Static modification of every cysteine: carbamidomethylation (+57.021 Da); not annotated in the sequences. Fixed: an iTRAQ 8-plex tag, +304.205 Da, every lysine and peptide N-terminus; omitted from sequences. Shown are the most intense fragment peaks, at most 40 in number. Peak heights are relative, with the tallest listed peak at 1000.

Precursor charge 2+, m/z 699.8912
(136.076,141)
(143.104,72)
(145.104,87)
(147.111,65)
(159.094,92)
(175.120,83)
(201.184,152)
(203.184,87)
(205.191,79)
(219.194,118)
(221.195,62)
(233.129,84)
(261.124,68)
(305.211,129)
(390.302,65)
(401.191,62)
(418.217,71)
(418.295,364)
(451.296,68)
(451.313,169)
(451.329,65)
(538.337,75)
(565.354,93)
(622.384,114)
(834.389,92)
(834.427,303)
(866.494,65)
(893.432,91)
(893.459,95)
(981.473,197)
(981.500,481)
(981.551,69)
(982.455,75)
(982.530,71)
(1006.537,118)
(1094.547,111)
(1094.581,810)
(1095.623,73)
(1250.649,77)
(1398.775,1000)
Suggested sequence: LFGPYVWGR - 0.99
PTMs: only the fixed ones
Elemental formula: C62[13C]7H99N16[15N]O14
Monoisotopic mass: 1397.7763 Da
Error: -6.0 ppm
Share of listed intensity explained: 47%
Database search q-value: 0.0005
Neutral mass: 1397.768 Da
Residues the ladder does not order: P4-V6, W7-G8
Annotated peaks: 175.120 is y1 | 418.217 is y3 | 834.427 is y7 | 981.500 is y8 | 418.295 is b1 | 622.384 is b3 | 401.191 is y3-NH3 | 390.302 is a1 | 1398.775 is p | 136.076 is imm Y | 159.094 is imm W | 305.211 is tag ion

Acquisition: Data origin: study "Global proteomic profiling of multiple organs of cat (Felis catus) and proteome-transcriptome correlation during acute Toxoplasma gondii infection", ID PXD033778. The sample originates from Felis catus. Experimental condition: time: 7 days post-infection. Digestion of the proteins employed trypsin. The mass spectrometer was TripleTOF 5600.